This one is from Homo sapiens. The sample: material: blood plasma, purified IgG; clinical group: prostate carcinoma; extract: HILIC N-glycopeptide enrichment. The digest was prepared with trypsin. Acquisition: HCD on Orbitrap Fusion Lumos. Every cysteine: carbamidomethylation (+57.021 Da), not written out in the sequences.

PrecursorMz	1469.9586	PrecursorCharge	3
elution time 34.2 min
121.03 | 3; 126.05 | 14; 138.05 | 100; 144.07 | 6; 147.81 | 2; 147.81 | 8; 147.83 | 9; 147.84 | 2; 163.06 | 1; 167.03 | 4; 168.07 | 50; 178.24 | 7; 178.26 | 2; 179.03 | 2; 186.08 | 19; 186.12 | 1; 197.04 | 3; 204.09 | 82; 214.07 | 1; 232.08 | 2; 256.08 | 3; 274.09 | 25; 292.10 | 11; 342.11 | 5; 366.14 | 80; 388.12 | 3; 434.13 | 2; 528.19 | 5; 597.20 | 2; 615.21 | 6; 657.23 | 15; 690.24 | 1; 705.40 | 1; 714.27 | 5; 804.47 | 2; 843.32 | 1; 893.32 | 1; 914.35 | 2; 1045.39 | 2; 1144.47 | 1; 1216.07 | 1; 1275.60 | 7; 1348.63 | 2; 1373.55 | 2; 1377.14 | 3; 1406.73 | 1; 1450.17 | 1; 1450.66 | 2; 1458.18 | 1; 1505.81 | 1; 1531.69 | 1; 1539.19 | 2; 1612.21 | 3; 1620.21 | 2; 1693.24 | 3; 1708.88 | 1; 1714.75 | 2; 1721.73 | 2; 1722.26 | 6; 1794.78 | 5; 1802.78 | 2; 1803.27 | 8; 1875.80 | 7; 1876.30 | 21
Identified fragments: y2 +CY at 342.11, y5 +DGT at 615.21, y6 +V at 714.27, y7 +E at 843.32, y8 +A at 914.35, y9 +M at 1045.39, y10 +V at 1144.47, b7 at 705.40, b8 +V at 804.47, y5-H2O at 597.20, oxonium HexNAc fragment at 138.05, oxonium HexNAc fragment at 144.07, oxonium HexNAc-2H2O at 168.07, oxonium HexNAc-H2O at 186.08, oxonium HexNAc at 204.09, oxonium NeuAc-H2O at 274.09, oxonium NeuAc at 292.10, oxonium HexHexNAc at 366.14, oxonium Hex2HexNAc at 528.19, oxonium HexHexNAcNeuAc at 657.23, Y1 2+ at 1275.60, Y1+Fuc 2+ at 1348.63, Y2 2+ at 1377.14, Y2+Fuc 2+ at 1450.17, Y3 2+ at 1458.18, Y4 2+ at 1539.19, Y5 2+ at 1620.21, int(GK) at 186.12, int(DGTC) at 434.13
Peptide call: LAGKPTHVN[+2059.7349]VSVVMAEVDGTCY as its M+1 isotope (fairly high)
Molecular formula: C180H292N32O90S2
Backbone bonds with an ion: 9 of 21
Protein match: Isoform 1 of Immunoglobulin heavy constant alpha 1 (IGHA1, P01876-1)
Position in protein: 332-353
Protein's organism: Homo sapiens
Residues whose order the peaks leave open: L1-H7, N9-V12, D18-T20, C21-Y22